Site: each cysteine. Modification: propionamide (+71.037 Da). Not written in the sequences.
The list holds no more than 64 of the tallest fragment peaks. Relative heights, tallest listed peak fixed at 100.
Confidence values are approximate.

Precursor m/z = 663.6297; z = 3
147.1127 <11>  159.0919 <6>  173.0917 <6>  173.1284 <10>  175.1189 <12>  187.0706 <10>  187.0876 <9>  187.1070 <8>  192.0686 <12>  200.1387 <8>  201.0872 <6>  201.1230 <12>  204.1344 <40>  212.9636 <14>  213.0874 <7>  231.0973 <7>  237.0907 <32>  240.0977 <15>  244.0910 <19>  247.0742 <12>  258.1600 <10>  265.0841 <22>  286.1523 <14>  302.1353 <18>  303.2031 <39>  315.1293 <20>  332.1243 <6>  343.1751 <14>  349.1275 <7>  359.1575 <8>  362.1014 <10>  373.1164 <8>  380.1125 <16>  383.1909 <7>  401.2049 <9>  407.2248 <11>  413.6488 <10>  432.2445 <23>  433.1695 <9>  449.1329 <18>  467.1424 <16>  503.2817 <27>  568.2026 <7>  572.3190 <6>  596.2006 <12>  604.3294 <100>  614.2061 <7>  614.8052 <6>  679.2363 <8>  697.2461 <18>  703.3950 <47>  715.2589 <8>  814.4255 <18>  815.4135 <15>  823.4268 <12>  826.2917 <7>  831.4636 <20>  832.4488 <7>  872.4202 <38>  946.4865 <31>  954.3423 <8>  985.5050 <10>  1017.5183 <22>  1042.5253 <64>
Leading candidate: M[+31.9898]TDSFTEQADQVTAEVGK
P(correct): 90%
PTMs: dioxidation on M1 | Chemical formula: C81H129N21O35S | Monoisotopic mass: 1987.8681 Da | Precursor error: -0.4 ppm | Matched intensity: 68% | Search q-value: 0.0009 | Protein: Dihydropteridine reductase (QDPR, Q3T0Z7) | Location: 54-71 | Measured neutral mass: 1987.867 Da | Order not fixed by the main ion series: M1-T2, E7-Q8
Interpreted peaks: y1 147.1127, y2 204.1344, y3 303.2031, y4 432.2445, y5 503.2817, y6 604.3294, y7 703.3950, y8 831.4636, y9 946.4865, y10 1017.5183, b2 265.0841, b3 380.1125, b4 467.1424, b5 614.2061, b6 715.2589, y2-NH3 187.1070, y8-NH3 814.4255, y8-H2O(2+) 407.2248, b2-H2O 247.0742, b3-H2O 362.1014, b4-H2O 449.1329, b5-H2O 596.2006, b6-H2O 697.2461, b7-H2O 826.2917, b8-H2O 954.3423, a2 237.0907, int(TA) 173.0917, int(VT-CO) 173.1284, int(AD) 187.0706, int(AE) 201.0872, int(VT) 201.1230, int(TE-H2O) 213.0874, int(TE) 231.0973, int(DQ) 244.0910, int(TAE) 302.1353, int(QAD) 315.1293, int(TEQ) 359.1575, int(VTAE) 401.2049

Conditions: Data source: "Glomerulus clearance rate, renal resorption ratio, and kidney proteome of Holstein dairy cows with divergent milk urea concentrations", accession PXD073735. The sample was taken from Bos taurus. Recorded for this sample: strain: German Holstein; material: kidney cortex and medulla; medium: total mixed ration, 15% crude protein. Protease for the digest: trypsin. Measurements were performed with Q Exactive HF as the instrument.